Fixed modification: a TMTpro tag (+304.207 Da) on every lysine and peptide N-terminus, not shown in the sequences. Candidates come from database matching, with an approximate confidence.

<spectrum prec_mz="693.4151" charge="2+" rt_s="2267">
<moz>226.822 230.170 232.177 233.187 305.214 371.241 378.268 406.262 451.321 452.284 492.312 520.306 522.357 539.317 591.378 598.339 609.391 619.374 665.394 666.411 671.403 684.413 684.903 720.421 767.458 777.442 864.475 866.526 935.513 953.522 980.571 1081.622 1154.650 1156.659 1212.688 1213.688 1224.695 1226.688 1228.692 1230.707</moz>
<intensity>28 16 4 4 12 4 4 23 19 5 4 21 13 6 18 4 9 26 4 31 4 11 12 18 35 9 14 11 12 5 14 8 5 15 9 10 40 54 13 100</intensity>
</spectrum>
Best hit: TNVTGSAK
ID confidence: 99%
Could also be: -
Modified residues: only the fixed ones; Formula: C47[13C]14H106N12[15N]4O19; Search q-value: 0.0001; Neutral mass: 1384.816 Da; Residues the ladder does not order: none
Marked peaks: y5 767.458; y4 666.411; b3 619.374; b1 406.262; b2 520.306; y1 451.321; b4 720.421; a3 591.378; y7 980.571; b6 864.475; y2 522.357; b7 935.513; precursor-NH3 2+ 684.903; tag ion 305.214; precursor-H2O 2+ 684.413; y6 866.526; b5 777.442; y3 609.391; a2 492.312; a1 378.268

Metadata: Digestion: trypsin. Measurements were performed with Orbitrap Fusion Lumos as the instrument.